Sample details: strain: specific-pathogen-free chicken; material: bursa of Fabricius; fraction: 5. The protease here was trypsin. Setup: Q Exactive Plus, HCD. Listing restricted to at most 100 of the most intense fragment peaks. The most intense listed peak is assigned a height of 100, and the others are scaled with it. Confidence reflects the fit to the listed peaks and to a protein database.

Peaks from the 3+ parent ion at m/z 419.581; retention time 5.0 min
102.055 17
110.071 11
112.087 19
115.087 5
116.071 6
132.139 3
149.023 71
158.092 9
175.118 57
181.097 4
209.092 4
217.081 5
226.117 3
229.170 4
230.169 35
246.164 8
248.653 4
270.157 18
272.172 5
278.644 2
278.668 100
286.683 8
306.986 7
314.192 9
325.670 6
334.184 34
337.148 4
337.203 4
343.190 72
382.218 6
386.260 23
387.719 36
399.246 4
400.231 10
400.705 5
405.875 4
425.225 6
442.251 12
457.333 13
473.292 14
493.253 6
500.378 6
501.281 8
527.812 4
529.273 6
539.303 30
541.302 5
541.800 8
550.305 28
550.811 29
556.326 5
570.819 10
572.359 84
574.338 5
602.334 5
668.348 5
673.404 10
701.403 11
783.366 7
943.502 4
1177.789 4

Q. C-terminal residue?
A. That is arginine (R).

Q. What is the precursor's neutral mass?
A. Taking the proton mass 1.00728 off the m/z and then multiplying by 3 gives 1255.721 Da.

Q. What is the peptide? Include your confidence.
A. VK(tmt)DEPQRR
Match confidence: high, 95%
Other contenders: nothing close

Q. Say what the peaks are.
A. 175.118 [y1], 556.326 [y4], 278.668 [y4^2], 343.190 [y5^2], 400.705 [y6^2], 457.333 [b2], 229.170 [b2^2], 572.359 [b3], 286.683 [b3^2], 701.403 [b4], 158.092 [y1-NH3], 314.192 [y2-NH3], 442.251 [y3-NH3], 539.303 [y4-NH3], 270.157 [y4-NH3^2], 668.348 [y5-NH3], 334.184 [y5-H2O^2], 783.366 [y6-NH3], 570.819 [y7-NH3^2], 673.404 [a4], 226.117 [internal PQ], 382.218 [internal PQR], 473.292 [internal K(tmt)D], 602.334 [internal K(tmt)DE], 102.055 [Imm-E], 112.087 [Imm-R-NH3], 230.169 [tag ion]

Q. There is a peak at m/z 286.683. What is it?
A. At m/z 286.683 the ion is b3^2, which denotes the first 3 residues (VKD), charge 2+.

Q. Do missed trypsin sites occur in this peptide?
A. 2 missed: after K2 and R7.

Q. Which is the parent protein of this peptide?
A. Non-histone chromosomal protein HMG-17 (HMGN2, P02314), residues 17 to 24 (other genes whose proteins hold it: 1).